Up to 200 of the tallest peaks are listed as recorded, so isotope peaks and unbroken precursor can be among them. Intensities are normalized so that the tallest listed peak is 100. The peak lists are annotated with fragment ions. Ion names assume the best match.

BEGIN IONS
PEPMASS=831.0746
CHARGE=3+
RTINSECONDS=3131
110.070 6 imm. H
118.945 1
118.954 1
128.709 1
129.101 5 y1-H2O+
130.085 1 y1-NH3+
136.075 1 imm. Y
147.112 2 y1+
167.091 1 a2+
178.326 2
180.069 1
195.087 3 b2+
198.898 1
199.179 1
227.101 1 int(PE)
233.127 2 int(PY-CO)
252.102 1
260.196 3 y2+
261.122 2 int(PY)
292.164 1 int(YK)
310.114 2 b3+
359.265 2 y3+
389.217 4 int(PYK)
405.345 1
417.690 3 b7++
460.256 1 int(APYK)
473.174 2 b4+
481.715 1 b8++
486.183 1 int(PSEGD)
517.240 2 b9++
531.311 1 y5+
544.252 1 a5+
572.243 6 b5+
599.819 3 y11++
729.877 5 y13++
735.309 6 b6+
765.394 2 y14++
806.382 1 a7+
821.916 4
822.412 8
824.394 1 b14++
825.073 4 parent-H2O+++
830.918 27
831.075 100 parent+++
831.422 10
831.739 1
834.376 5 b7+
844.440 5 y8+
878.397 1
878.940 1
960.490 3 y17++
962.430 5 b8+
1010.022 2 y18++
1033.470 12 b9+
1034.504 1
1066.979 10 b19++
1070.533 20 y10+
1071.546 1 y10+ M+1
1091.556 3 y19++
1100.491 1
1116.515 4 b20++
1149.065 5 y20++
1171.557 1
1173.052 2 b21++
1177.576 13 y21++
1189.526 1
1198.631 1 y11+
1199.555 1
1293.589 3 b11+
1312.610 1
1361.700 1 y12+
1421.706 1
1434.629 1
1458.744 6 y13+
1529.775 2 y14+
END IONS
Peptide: HGDYVYVQAPYKPEPSEGDVLK 0.99
Mods: none
Elemental formula: C114H167N27O36
Calculated monoisotopic mass: 2490.2067 Da
Error: -1.9 ppm
Intensity explained: 80%
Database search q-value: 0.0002
Neutral mass: 2490.202 Da
Stretches of unproven order: P13-E14, P15-E17, G18-D19

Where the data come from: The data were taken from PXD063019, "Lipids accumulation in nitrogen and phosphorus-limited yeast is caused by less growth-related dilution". Organisms in this study: Yarrowia lipolytica and Rhodotorula toruloides. Experimental condition: strain: IFO0880; material: cells; method: label-free data-dependent acquisition, Orbitrap Fusion Lumos. Proteolysis was carried out with trypsin. These are HCD spectra.